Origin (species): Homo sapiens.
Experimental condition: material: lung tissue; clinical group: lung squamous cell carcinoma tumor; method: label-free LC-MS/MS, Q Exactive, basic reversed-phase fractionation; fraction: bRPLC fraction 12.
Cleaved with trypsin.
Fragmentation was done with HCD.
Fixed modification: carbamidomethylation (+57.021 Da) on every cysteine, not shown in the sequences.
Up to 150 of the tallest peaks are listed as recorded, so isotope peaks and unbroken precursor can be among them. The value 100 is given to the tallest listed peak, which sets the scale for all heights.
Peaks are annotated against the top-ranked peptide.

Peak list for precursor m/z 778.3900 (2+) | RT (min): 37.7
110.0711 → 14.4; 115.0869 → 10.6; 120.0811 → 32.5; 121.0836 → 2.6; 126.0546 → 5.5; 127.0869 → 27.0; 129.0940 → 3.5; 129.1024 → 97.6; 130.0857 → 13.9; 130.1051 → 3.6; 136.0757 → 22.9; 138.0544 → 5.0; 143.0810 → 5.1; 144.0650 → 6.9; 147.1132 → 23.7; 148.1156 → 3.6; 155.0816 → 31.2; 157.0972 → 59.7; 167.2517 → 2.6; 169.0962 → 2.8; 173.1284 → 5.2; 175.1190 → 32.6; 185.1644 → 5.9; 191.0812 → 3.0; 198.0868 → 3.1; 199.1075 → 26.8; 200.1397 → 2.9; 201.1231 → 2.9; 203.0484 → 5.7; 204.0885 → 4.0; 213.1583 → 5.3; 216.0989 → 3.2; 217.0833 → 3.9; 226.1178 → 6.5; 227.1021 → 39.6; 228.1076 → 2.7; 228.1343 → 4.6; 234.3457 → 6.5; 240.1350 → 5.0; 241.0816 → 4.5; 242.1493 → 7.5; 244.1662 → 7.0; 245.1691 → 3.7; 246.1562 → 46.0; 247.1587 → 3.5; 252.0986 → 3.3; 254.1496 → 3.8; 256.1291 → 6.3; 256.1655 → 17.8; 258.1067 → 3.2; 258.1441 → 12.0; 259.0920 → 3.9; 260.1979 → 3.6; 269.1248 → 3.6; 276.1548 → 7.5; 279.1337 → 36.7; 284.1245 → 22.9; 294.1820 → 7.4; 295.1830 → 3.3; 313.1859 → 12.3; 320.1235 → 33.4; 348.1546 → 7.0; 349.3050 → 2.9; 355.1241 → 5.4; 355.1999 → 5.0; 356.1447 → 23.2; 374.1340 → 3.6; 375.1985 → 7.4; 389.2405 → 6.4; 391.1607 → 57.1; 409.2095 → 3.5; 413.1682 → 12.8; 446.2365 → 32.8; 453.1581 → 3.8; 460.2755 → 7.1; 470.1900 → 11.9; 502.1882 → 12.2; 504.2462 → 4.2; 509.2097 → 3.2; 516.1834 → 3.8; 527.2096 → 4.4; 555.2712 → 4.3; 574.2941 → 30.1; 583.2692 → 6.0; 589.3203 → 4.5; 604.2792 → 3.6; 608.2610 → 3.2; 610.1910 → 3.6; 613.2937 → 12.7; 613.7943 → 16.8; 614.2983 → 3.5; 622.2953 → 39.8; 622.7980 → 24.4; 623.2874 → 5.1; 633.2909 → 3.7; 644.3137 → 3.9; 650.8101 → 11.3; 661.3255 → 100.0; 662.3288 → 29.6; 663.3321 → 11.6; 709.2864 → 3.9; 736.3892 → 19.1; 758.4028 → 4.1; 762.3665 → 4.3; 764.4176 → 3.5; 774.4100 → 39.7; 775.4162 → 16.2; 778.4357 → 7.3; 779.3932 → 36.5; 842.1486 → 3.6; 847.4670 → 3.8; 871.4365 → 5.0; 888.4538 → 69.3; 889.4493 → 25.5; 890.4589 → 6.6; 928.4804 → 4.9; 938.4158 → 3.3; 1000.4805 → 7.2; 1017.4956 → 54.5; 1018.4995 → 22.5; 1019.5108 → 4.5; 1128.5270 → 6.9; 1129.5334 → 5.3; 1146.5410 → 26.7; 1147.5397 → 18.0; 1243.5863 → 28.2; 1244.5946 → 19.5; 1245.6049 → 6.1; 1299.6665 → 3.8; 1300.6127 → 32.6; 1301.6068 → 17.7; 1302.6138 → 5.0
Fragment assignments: [(175.1190, "y1"), (246.1562, "y2"), (375.1985, "y3"), (446.2365, "y4"), (574.2941, "y5"), (661.3255, "y6"), (774.4100, "y7"), (888.4538, "y8"), (1017.4956, "y9"), (1146.5410, "y10"), (1243.5863, "y11"), (622.2953, "y11^2"), (1300.6127, "y12"), (650.8101, "y12^2"), (157.0972, "b1"), (256.1655, "b2"), (313.1859, "b3"), (1128.5270, "y10-H2O"), (613.2937, "y11-H2O^2"), (129.1024, "a1"), (127.0869, "GP-CO internal"), (155.0816, "GP internal"), (173.1284, "LS-CO internal"), (198.0868, "SQ-H2O internal"), (199.1075, "PE-CO internal"), (200.1397, "NL-CO internal"), (201.1231, "LS internal"), (216.0989, "SQ internal"), (227.1021, "PE internal"), (228.1343, "NL internal"), (241.0816, "EE-H2O internal"), (254.1496, "VGP internal"), (259.0920, "EE internal"), (284.1245, "GPE internal"), (356.1447, "PEE internal"), (413.1682, "GPEE internal"), (470.1900, "PEEN internal"), (583.2692, "PEENL internal"), (130.1051, "a1 isotope"), (228.1076, "PE internal isotope"), (247.1587, "y2 isotope"), (613.7943, "y11-H2O^2 isotope"), (614.2983, "y11-H2O^2 2nd isotope"), (622.7980, "y11^2 isotope"), (662.3288, "y6 isotope"), (663.3321, "y6 2nd isotope"), (775.4162, "y7 isotope"), (889.4493, "y8 isotope"), (890.4589, "y8 2nd isotope"), (1018.4995, "y9 isotope"), (1019.5108, "y9 2nd isotope"), (1129.5334, "y10-H2O isotope"), (1147.5397, "y10 isotope"), (1244.5946, "y11 isotope"), (1245.6049, "y11 2nd isotope"), (1301.6068, "y12 isotope"), (1302.6138, "y12 2nd isotope")]
Candidate: [+43.0058]-IVGPEENLSQAEAR
P(correct): 99%
Alternative assignments: none found
Mods: carbamylation on the N-terminus | Calculated mass: 1554.7638 Da | Error: +1.1 ppm | Intensity explained: 67% | Source protein: Procollagen-lysine,2-oxoglutarate 5-dioxygenase 2 (PLOD2, O00469) | Neutral mass: 1554.765 Da